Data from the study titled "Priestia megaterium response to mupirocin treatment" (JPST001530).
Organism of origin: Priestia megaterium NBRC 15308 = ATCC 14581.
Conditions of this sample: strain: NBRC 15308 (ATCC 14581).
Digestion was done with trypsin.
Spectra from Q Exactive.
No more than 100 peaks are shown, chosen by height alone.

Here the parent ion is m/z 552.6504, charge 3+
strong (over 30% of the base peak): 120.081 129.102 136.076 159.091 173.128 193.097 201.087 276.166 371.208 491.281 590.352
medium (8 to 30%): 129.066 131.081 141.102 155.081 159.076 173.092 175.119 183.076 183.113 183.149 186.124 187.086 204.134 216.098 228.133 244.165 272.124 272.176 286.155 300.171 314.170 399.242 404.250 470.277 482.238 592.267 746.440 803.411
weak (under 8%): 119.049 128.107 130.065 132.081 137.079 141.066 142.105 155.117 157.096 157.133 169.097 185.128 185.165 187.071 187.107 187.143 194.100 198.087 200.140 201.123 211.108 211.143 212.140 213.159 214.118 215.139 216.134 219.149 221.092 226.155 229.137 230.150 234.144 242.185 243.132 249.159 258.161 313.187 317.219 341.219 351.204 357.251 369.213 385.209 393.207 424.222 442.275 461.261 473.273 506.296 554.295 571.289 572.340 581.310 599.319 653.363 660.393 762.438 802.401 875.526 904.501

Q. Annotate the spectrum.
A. y2 +GK (204.134) | y3 +L (317.219) | y4 +S (404.250) | y5 +S (491.281) | y6 +V (590.352) | y8 +GV (746.440) | y10 +TG (904.501) | b2 +TK (230.150) | b3 +Y (393.207) | b4 +I (506.296) | b5 +F (653.363) | y1-H2O (129.102) | y2-H2O (186.124) | y2-NH3 (187.107) | y5-H2O (473.273) | y6-H2O (572.340) | b2-H2O (212.140) | TGG-H2O internal (198.087) | GGV internal (214.118) | TGG internal (216.098) | GGVV internal (313.187) | YIF internal (424.222) | F immonium (120.081) | Y immonium (136.076) | Y immonium 13C (137.079)

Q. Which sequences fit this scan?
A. TKYIFVTGGVVSSLGK
Probability: 99%

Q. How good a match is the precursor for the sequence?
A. The expected m/z is 552.6504, making the error 0.0 ppm.

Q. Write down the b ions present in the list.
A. b2, b3, b4 and b5.